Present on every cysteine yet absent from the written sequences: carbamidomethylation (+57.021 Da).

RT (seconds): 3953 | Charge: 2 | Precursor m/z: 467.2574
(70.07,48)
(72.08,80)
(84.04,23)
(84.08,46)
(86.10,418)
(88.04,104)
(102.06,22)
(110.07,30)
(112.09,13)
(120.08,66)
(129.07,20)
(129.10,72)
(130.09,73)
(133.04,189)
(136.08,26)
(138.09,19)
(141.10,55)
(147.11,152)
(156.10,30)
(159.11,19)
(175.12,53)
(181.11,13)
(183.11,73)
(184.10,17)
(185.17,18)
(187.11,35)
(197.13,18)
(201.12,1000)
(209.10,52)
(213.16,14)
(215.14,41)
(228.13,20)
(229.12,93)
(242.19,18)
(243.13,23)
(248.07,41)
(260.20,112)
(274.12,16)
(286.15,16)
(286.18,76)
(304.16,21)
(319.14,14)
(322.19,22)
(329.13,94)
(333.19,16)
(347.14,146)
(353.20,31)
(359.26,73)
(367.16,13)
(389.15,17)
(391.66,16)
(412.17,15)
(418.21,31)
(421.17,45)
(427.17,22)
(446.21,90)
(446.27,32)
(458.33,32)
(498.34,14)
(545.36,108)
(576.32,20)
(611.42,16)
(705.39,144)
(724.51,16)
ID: DLCSVVIK
Probability correct: 99%
Mass error: +0.2 ppm | Cleavages seen: 6 of 7 | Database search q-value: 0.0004 | Measured neutral mass: 932.500 Da
Ions assigned: 201.12 (a2), 86.10 (immonium L/I), 133.04 (immonium C(cam)), 147.11 (y1), 347.14 (internal CSV), 705.39 (y6), 260.20 (y2), 545.36 (y5), 88.04 (a1), 329.13 (internal CSV-H2O), 229.12 (b2), 446.21 (internal CSVV), 72.08 (immonium V), 286.18 (internal SVV), 359.26 (y3), 130.09 (y1-NH3), 129.10 (y1-H2O), 84.08 (immonium K-NH3), 248.07 (internal CS), 187.11 (internal SV), 458.33 (y4), 353.20 (y6 2+), 159.11 (internal SV-CO), 185.17 (internal VI-CO), 242.19 (y2-H2O), 389.15 (b3), 274.12 (internal LC), 213.16 (internal VI)

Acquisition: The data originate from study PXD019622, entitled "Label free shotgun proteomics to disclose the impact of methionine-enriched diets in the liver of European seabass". Sample species: Dicentrarchus labrax. Conditions of this sample: material: liver; time: 85 days of feeding. Protease for the digest: trypsin. The spectra were recorded on Q Exactive.